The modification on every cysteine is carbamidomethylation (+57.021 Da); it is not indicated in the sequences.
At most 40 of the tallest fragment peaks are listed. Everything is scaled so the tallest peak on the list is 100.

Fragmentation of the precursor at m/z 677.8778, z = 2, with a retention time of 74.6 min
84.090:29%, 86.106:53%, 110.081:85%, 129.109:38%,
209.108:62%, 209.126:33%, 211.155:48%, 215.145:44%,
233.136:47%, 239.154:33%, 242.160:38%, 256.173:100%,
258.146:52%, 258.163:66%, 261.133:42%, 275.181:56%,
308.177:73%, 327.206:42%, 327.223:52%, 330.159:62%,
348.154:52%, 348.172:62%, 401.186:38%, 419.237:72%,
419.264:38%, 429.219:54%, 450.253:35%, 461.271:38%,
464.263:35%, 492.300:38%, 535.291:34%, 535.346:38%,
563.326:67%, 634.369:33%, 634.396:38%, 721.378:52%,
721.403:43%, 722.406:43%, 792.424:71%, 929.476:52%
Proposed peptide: AALAVHAPYSVQK
P(correct): 90%
Alternatives: -
Elemental formula: C62H99N17O17
Precursor error: +0.4 ppm
Bonds covered: 5 of 12
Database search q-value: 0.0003
Precursor neutral mass: 1353.741 Da
Order taken from the database: A1-A4, P8-Y9, S10-K13
What each peak is:
ion	m/z
y2-NH3	258.146
b4	327.206
int PYS	348.154
y4	461.271
b6	563.326
b7	634.369
y6	721.378
y7	792.424
y8	929.476

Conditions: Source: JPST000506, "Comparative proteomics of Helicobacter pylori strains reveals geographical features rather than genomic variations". The sample: organism: Helicobacter pylori. Digestion of the proteins employed trypsin.